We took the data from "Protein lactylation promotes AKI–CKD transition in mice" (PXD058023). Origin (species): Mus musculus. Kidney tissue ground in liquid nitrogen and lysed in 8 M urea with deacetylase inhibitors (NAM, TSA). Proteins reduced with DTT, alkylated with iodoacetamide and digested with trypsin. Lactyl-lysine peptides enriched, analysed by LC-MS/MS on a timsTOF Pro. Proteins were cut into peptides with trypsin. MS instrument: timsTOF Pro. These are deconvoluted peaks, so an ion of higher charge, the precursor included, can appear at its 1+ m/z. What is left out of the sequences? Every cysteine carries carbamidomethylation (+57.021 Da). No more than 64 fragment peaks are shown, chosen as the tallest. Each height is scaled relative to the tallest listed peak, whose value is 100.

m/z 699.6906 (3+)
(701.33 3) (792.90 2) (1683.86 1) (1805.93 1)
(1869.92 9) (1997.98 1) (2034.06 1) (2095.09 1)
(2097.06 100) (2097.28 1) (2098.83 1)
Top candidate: VQDAVQQHQQK(hib)M(ox)QWLK, very low
Precursor neutral mass: 2096.050 Da
Peak identities: 792.90 y11++ | 1683.86 y12+ | 1869.92 y14+ | 1997.98 y15+ | 1805.93 y14-CH4SO+ | 2097.06 parent+